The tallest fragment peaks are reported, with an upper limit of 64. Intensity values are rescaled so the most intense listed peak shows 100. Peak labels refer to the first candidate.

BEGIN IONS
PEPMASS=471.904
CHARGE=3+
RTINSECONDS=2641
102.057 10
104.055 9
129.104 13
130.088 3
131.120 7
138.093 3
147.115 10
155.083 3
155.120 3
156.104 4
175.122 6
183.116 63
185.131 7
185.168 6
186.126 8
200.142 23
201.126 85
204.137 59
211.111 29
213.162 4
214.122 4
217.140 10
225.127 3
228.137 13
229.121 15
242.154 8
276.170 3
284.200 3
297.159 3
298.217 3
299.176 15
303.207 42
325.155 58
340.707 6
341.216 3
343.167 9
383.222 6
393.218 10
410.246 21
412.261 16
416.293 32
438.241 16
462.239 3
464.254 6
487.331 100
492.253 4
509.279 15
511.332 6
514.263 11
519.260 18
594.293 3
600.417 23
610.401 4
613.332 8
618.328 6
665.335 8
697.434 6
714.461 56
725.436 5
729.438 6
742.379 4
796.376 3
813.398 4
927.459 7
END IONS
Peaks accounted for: 175.122: y1 | 276.170: y2 | 462.239: y4 | 519.260: y5 | 618.328: y6 | 594.293: b5 | 665.335: b6 | 796.376: b7 | 102.057: immonium E | 104.055: immonium M
Candidate peptides:
1. HDIVEAMVGGETR (90%)
Theoretical neutral mass: 1412.6718 Da | Bond coverage: 7 of 12 | Source protein: Glycine--tRNA ligase beta subunit (glyS, A0A1D2LCX4) | Taxon: Brochothrix thermosphacta
Likely co-fragmented peptide: EVNIALVGK/2 at m/z 471.79, with 147.115: y1 | 204.137: y2 | 229.121: b2 | 303.207: y3 | 343.167: b3 | 416.293: y4 | 487.331: y5 | 600.417: y6 | 714.461: y7

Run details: The sample: material: bacterial cells; medium: meat simulation medium; time: exponential growth phase. For digestion, trypsin was used. The instrument in this experiment was Q Exactive HF-X; ions were fragmented by HCD.